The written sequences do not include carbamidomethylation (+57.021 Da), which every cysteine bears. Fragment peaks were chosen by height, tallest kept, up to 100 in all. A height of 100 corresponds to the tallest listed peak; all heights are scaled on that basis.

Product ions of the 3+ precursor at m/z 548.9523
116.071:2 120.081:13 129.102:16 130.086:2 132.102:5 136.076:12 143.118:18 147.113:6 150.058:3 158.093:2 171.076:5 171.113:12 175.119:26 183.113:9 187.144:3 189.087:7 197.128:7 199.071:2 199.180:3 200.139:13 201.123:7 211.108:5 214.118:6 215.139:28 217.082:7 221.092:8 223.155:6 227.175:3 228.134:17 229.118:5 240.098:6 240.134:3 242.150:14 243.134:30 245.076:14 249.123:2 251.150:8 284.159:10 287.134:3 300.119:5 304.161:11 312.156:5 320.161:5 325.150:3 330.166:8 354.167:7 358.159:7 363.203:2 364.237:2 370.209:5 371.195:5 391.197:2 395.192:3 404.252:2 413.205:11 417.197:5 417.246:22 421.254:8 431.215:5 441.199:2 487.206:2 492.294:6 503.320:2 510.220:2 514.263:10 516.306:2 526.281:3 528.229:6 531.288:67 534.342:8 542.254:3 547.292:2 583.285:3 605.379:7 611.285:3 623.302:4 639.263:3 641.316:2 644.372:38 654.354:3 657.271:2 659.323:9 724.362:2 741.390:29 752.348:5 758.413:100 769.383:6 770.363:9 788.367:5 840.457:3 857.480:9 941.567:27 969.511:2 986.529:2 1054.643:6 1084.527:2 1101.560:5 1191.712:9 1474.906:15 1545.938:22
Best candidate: LESTLDEVNLNLER
Confidence in the match: confident
Calculated mass: 1643.8366 Da | Backbone bonds with an ion: 12 of 13 | Organism: Nematostella vectensis | Neutral mass: 1643.835 Da | Order not shown by the fragments: L1-E2
Ions assigned:
y1+ +R	175.12
y2+ +E	304.16
y3+ +L	417.25
y4+ +N	531.29
y5+ +L	644.37
y6+ +N	758.41
y7+ +V	857.48
y8+ +E	986.53
y9+ +D	1101.56
b2+ +LE	243.13
b3+ +S	330.17
b4+ +T	431.22
b6+ +LD	659.32
b7+ +E	788.37
y1-NH3+	158.09
y2-NH3+	287.13
y4-NH3+	514.26
y6-NH3+	741.39
y6-NH3++	371.20
y7-NH3+	840.46
y8-NH3+	969.51
y9-NH3+	1084.53
b3-H2O+	312.16
b4-H2O+	413.21
b5-H2O+	526.28
b6-H2O+	641.32
b7-H2O+	770.36
a2+	215.14
int ST-H2O	171.08
int ST	189.09
int ES-H2O	199.07
int NL-CO	200.14
int LD-CO	201.12
int VN	214.12
int ES	217.08
int NL	228.13
int LD	229.12
int DE	245.08
int LDE	358.16
int STLD	417.20

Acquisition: The sample derives from Nematostella vectensis. enzyme=trypsin. Tandem mass spectra were obtained on Q Exactive. Note that fragments of known charge are reported as if singly charged.